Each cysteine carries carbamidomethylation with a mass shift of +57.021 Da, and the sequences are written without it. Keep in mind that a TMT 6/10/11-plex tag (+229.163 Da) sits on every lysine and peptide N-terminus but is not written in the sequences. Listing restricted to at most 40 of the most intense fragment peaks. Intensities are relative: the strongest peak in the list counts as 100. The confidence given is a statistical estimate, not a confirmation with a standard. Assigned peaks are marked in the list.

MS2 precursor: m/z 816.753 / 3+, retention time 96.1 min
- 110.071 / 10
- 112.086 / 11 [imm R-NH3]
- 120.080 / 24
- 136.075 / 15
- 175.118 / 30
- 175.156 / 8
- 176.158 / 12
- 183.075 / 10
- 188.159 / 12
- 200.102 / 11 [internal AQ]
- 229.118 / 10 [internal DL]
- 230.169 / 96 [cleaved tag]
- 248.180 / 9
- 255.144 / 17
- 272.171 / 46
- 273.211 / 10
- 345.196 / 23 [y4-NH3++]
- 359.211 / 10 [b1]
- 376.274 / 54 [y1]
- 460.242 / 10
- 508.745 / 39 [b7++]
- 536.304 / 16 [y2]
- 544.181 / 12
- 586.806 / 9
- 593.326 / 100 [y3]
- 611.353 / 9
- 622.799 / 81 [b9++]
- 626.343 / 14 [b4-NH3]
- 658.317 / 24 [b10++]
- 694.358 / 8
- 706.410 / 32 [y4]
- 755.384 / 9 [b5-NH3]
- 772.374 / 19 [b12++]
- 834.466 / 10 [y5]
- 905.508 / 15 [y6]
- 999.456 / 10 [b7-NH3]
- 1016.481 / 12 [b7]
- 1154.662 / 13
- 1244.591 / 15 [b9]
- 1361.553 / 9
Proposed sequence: EGAREEDLDAVEAQIGCK (very high)
Calculated monoisotopic mass: 2447.2368 Da | Cleavages seen: 10 of 17 | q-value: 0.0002 | Protein's organism: Homo sapiens | Residues whose order the peaks leave open: G2-D7, L8-D9, V11-E12

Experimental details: The sample under study is from Homo sapiens. Experimental condition: strain: KKU-213; material: biliary tract cancer cells; extract: whole proteome. Protease for the digest: trypsin. Mass spectrometer used: Q Exactive.